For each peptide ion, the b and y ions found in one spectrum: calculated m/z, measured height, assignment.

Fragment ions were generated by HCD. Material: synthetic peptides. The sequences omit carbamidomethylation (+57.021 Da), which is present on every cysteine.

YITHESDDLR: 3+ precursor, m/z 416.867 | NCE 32
175.12 579 y1
277.15 30 b2
288.20 839 y2
366.17 20 b6++
403.23 180 y3
436.20 689 y7++
486.72 350 y8++
518.26 90 y4
543.26 420 y9++
605.29 999 y5
734.33 739 y6
871.39 140 y7
972.44 40 y8

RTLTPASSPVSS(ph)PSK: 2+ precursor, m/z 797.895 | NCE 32
147.11 150 y1
234.14 80 y2
331.20 609 y3
371.24 50 b3
472.29 240 b4
498.20 70 y4
585.23 70 y5
640.38 70 b6
727.41 140 b7
781.35 120 y7
814.44 360 b8
868.38 50 y8
1010.56 999 b10
1097.59 150 b11
1123.50 70 y11

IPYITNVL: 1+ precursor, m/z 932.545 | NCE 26
211.14 70 b2
345.21 20 y3
374.21 519 b3
446.26 50 y4
487.29 360 b4
559.34 70 y5
588.34 240 b5
702.38 360 b6
722.41 20 y6
801.45 999 b7
819.46 210 y7

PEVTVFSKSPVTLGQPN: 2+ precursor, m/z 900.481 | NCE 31
133.06 40 y1
227.10 250 b2
230.11 999 y2
326.17 190 b3
358.17 20 y3
415.19 10 y4
427.22 90 b4
526.29 70 b5
528.28 10 y5
629.33 20 y6
636.85 10 b12++
673.36 50 b6
760.39 30 b7
785.93 20 b15++
825.45 20 y8
888.48 40 b8
975.51 60 b9
1040.57 10 y10
1127.61 20 y11
1171.64 50 b11
1272.68 20 b12
1274.67 40 y12
1385.77 30 b13
1442.79 20 b14
1570.85 70 b15

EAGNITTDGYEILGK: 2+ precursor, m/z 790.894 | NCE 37
147.11 230 y1
201.09 270 b2
204.13 999 y2
258.11 130 b3
317.22 949 y3
372.15 390 b4
430.30 529 y4
485.24 100 b5
559.34 270 y5
722.41 70 y6
779.43 380 y7
894.46 230 y8
995.50 370 y9
1096.55 599 y10
1209.64 90 y11
1380.70 30 y13

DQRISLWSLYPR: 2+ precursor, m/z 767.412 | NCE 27
272.17 10 y2
400.19 10 b3
709.90 999 y11++
821.43 10 y6
1021.55 20 y8
1134.63 10 y9
1262.65 20 b10

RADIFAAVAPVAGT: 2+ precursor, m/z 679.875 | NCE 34
120.07 70 y1
177.09 60 y2
248.12 40 y3
343.17 100 b3
347.19 10 y4
373.20 250 b7++
422.74 330 b8++
444.25 310 y5
456.26 30 b4
458.26 200 b9++
506.78 30 b10++
515.28 90 y6
603.32 40 b5
674.36 130 b6
745.40 529 b7
844.47 480 b8
915.50 999 b9
1012.56 20 b10
1111.63 130 b11
1182.66 50 b12

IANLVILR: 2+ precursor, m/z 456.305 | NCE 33
175.12 410 y1
185.13 310 b2
288.20 260 y2
299.17 300 b3
401.29 270 y3
500.36 529 y4
613.44 280 y5
727.48 999 y6
798.52 799 y7

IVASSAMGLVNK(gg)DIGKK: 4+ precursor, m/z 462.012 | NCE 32
147.11 400 y1
213.16 320 b2
275.21 70 y2
284.20 100 b3
332.23 250 y3
445.31 270 y4
458.26 80 b5
458.76 240 y7++
508.30 539 y8++
529.30 190 b6
560.34 210 y5
564.84 170 y9++
593.35 999 y10++
658.87 280 y11++
694.39 130 y12++
737.91 120 y13++
781.42 110 y14++
802.48 230 y6
916.52 529 y7
1015.59 270 y8
1185.69 70 y10

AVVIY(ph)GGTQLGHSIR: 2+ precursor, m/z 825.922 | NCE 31
171.11 410 b2
175.12 210 y1
270.18 579 b3
288.20 50 y2
375.24 170 y3
383.27 140 b4
512.29 100 y4
513.28 70 y10++
569.32 400 y5
626.29 80 b5
634.79 290 y11++
682.40 190 y6
691.33 749 y12++
740.87 679 y13++
810.46 40 y7
911.51 140 y8
968.53 170 y9
1025.55 999 y10
1268.58 769 y11
1276.61 50 b12
1381.66 360 y12
1480.73 40 y13